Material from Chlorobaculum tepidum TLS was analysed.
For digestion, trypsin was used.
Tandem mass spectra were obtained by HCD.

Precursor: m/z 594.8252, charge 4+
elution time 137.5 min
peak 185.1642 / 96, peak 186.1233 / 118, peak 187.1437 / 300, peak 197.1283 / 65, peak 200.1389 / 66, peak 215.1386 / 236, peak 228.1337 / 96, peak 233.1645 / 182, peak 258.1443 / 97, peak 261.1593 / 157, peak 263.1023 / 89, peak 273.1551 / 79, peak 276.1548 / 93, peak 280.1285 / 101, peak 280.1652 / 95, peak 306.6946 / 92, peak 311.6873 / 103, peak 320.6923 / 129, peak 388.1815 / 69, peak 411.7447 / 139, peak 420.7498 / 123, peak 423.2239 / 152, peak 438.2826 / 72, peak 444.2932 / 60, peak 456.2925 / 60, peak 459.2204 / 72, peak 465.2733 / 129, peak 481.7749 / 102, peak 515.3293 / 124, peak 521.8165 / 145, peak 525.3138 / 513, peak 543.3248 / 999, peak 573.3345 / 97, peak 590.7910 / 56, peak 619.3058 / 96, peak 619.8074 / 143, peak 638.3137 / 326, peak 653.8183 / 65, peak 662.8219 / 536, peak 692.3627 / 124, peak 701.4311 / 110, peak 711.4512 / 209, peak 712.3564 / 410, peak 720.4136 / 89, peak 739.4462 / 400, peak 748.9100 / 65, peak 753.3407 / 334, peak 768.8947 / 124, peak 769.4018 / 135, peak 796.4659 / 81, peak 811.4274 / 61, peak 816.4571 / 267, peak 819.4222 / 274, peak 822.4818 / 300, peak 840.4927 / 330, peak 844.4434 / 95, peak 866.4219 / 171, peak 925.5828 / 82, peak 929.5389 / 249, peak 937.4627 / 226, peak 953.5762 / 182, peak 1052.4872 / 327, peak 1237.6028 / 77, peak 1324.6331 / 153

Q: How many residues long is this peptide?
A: The peptide has 22 residues.

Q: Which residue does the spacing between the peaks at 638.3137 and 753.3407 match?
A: The step is 115.0270; aspartate (D) has residue mass 115.0269 and matches it.

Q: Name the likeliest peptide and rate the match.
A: RLVSSPVTLVSGKDALDSQFEK, high

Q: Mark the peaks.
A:
- 186.1233: int. GK
- 187.1437: int. TL-28
- 197.1283: int. PV
- 215.1386: int. TL
- 258.1443: y2-18
- 273.1551: int. SGK
- 276.1548: y2
- 311.6873: b6-18^2+
- 320.6923: b6^2+
- 388.1815: int. SGKD
- 411.7447: b8-18^2+
- 420.7498: b8^2+
- 423.2239: y3
- 438.2826: b4-18
- 456.2925: b4
- 515.3293: a5
- 525.3138: b5-18
- 543.3248: b5
- 590.7910: y10^2+
- 619.3058: y11^2+
- 619.8074: y11^2+ 13C
- 638.3137: y5
- 653.8183: y12-18^2+
- 662.8219: y12^2+
- 711.4512: a7
- 712.3564: y13^2+
- 720.4136: b14^2+
- 739.4462: b7
- 753.3407: y6
- 768.8947: y14^2+
- 769.4018: y14^2+ 13C
- 819.4222: y15^2+
- 822.4818: b8-18
- 840.4927: b8
- 866.4219: y7
- 925.5828: a9
- 937.4627: y8
- 953.5762: b9
- 1052.4872: y9
- 1237.6028: y11
- 1324.6331: y12

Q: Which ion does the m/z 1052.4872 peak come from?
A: It is y9 at m/z 1052.4872: the last 9 residues (DALDSQFEK), charge 1+.

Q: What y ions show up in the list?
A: y2, y3, y5, y6, y7, y8, y9, y10, y11, y12, y13, y14 and y15.

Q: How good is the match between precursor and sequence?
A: The mass error is +0.9 ppm, as the calculated m/z is 594.8247.

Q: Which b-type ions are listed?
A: b4, b5, b6, b7, b8, b9 and b14.